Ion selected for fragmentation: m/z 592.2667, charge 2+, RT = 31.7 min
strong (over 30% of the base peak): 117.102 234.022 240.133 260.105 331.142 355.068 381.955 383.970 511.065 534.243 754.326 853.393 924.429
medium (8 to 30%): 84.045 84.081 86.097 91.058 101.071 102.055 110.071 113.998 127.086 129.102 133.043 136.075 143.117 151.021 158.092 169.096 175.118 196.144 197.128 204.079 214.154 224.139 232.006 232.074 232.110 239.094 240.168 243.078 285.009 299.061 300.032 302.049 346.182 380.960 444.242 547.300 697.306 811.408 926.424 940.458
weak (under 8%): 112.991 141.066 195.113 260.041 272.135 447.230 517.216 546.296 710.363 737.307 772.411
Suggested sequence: VC[+57.0215]AVGYGMGNR
Confidence in the match: high, 99%
Mods: carbamidomethylation on C2; Formula: C48H78N16O15S2; Calculated monoisotopic mass: 1182.5274 Da; Share of listed intensity explained: 37%; Bonds covered: 7 of 10; Protein match: phosphoglycolate phosphatase (NITMOv2_4604, A0A0K2GJ61); Position in protein: 183-193; Organism: Nitrospira moscoviensis; Measured neutral mass: 1182.519 Da; Stretches of unproven order: V1-C2, G7-M8, G9-N10
Interpreted peaks:
- 754.326: y(7)
- 924.429: y(9)
- 260.105: b(2)
- 331.142: b(3)
- 853.393: y(8)
- 534.243: y(5)
- 175.118: y(1)
- 232.110: a(2)
- 136.075: immonium Y
- 697.306: y(6)
- 133.043: immonium C(cam)
- 346.182: y(3)
- 158.092: y(1)-NH3
- 272.135: y(2)-NH3
- 517.216: y(5)-NH3

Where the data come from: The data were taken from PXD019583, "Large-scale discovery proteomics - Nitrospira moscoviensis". organism=Nitrospira moscoviensis. Recorded for this sample: run type: fraction series; strain: M-1; genome: NZ_CP011801.1; material: cells; medium: NOB mineral salts medium with nitrite; setting: membrane bioreactor, steady state; extract: soluble protein fraction, high pH reversed-phase fractionated; fraction: high pH fraction 3. The sample was digested using trypsin. Spectra from Q Exactive.